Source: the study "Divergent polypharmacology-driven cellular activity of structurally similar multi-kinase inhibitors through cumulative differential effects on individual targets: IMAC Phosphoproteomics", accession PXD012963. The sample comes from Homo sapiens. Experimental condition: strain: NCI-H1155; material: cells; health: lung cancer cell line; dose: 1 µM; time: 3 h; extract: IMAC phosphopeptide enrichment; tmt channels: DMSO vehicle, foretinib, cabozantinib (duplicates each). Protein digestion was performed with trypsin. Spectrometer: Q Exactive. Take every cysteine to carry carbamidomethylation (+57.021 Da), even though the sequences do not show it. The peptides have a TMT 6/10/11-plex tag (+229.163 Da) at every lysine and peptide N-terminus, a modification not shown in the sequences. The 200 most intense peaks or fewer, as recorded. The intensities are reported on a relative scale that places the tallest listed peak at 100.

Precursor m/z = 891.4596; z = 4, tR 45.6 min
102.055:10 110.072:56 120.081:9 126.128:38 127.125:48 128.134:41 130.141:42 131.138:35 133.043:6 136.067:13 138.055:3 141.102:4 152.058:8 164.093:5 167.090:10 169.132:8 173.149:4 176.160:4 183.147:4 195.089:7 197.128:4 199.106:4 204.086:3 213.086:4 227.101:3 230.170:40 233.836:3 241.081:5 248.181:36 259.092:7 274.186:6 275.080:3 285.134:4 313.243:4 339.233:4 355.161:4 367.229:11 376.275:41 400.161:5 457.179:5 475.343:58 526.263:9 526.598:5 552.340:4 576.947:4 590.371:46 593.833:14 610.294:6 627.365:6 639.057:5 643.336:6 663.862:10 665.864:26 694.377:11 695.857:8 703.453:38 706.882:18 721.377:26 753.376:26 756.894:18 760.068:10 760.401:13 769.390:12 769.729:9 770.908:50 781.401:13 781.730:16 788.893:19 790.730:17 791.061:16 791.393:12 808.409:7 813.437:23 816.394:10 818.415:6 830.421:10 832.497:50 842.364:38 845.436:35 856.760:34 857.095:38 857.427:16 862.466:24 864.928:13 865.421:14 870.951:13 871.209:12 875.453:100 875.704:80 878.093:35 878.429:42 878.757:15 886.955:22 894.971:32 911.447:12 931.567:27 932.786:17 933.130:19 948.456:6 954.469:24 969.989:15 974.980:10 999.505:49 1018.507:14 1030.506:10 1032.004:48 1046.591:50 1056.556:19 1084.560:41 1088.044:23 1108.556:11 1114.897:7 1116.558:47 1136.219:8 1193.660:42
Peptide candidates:
- HFEQM(+15.99)KDDAIVCNIGHFDVEIDVK (secure, 99%)
Modified residues: oxidation on M5 | Chemical formula: C149[13C]12H251N36[15N]3O47S2 | Precursor mass error: -3.1 ppm | Explained intensity: 50% | Protein match: Adenosylhomocysteinase (AHCY, P23526) | Protein positions: 286-309 | Species: Homo sapiens | Observed mass: 3561.809 Da | Stretches of unproven order: F2-E3, Q4-D7
Assignments: y2 = 475.343, immonium H = 110.072, y7 = 1046.591, y5 = 832.497, reporter ion = 127.125, b13^2 = 1032.004, y3 = 590.371, reporter ion = 130.141, b18^3 M+1 = 878.429, y8 = 1193.660, reporter ion = 128.134, y1 = 376.275, tag ion = 230.170, reporter ion = 126.128, y4 = 703.453, b10^2 = 845.436, b18^3 = 878.093, reporter ion = 131.138, b11^2 = 894.971, y6 = 931.567, y9^2 = 665.864, b8^2 = 753.376, precursor-H2O^4 = 886.955, b9^2 = 788.893, b16^3 = 790.730, b16^3 M+1 = 791.061, b18^3 M+2 = 878.757, b16^3 M+2 = 791.393, b1 = 367.229, b15-NH3^2 = 1108.556, y10^2 = 694.377, b12^2 = 974.980, immonium E = 102.055, b9^3 = 526.263, immonium F = 120.081, b7^2 = 695.857, int. GH = 195.089, b3 = 643.336, immonium C(cam) = 133.043, int. GHFD = 457.179, b9^3 M+1 = 526.598, int. HFD = 400.161, a1 = 339.233, int. HF = 285.134, int. CN = 275.080